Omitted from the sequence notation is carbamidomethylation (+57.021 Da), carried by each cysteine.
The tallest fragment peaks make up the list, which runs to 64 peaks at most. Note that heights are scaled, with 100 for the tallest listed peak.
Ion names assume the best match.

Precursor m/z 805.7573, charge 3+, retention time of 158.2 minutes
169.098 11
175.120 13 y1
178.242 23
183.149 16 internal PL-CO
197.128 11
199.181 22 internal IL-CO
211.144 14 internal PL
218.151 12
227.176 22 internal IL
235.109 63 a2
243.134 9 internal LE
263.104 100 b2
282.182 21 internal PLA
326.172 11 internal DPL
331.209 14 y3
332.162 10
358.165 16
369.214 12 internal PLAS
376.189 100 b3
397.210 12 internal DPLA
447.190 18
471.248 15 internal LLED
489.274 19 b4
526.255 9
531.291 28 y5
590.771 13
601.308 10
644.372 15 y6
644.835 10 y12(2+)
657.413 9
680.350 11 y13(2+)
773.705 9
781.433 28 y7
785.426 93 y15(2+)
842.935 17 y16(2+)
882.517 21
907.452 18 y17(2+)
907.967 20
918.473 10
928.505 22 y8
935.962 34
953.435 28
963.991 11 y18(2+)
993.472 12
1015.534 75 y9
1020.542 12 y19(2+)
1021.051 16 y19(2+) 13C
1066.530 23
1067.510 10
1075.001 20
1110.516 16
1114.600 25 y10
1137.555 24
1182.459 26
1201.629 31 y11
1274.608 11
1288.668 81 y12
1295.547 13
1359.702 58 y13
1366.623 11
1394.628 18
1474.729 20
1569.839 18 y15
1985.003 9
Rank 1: DFILLEDPLASSVSFHIAEGVR (confidence 99%)
Monoisotopic mass: 2414.2482 Da
Explained intensity: 68%
Cleavages seen: 17 of 21
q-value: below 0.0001
Taxon: Caenorhabditis elegans
Neutral mass: 2414.250 Da
Order not shown by the fragments: D1-F2, P8-L9, A18-E19, G20-V21

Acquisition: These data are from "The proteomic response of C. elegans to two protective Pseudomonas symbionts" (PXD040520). The sample derives from Caenorhabditis elegans. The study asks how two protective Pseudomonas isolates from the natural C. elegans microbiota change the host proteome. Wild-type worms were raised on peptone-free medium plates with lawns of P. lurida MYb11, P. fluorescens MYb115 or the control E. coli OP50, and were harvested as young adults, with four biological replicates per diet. Sample details: material: whole body; genotype: wild type; treatment: Escherichia coli OP50 (control); time: 12 h post L4 (young adult); medium: peptone-free medium plates. enzyme=trypsin. Acquired on Orbitrap Fusion Lumos with HCD.